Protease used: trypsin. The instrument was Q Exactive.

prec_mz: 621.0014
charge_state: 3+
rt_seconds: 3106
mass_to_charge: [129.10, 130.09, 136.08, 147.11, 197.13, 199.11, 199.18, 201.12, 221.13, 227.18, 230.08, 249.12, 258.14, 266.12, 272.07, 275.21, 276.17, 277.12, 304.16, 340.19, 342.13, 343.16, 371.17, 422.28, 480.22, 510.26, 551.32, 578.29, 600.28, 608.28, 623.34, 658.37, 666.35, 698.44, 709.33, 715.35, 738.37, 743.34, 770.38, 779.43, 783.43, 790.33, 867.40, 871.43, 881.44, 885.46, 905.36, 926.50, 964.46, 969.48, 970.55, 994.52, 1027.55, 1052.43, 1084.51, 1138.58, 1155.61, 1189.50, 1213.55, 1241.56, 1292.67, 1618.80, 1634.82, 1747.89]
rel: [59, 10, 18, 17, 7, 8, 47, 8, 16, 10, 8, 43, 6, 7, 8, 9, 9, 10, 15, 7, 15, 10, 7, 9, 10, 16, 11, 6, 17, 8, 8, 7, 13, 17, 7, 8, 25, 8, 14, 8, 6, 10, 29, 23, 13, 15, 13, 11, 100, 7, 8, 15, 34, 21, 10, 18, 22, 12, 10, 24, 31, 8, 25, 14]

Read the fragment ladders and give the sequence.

In neutral form, the 3+ precursor at m/z 621.0014 has a mass of 1859.982 Da.

y ladder, read from the C-terminal end, beginning with water plus a proton (19.018):
y1 147.11: +128.09 = K
y2 275.21: +128.10 = K
y3 422.28: +147.07 = F
y4 551.32: +129.04 = E
y5 666.35: +115.03 = D
y6 779.43: +113.08 = L/I
y7 926.50: +147.07 = F
y8 1027.55: +101.05 = T
y9 1155.61: +128.06 = Q
y10 1292.67: +137.06 = H
y? 1634.82: +342.15 = an unread stretch
y? 1747.89: +113.07 = L/I
Taking the last y ion from MH+ leaves 113.10 = L/I

Result: LL[gap 342.15]HQTFLDEFKK, incomplete where a mass is shown. L stands for leucine or isoleucine, which have the same mass.

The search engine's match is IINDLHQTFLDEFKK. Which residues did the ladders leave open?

NDL weighs 342.154, for the gap of 342.15.
The peptide's calculated mass is 1859.978 Da.

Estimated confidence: 0.99
Ion assignments:
147.11  y1 +K
275.21  y2 +K
422.28  y3 +F
551.32  y4 +E
666.35  y5 +D
779.43  y6 +L
926.50  y7 +F
1027.55  y8 +T
1155.61  y9 +Q
1292.67  y10 +H
1634.82  y13 +NDL
1747.89  y14 +I
227.18  b2 +II
129.10  y1-H2O
130.09  y1-NH3
1138.58  y9-NH3
199.18  a2
343.16  IND internal
480.22  NDLH internal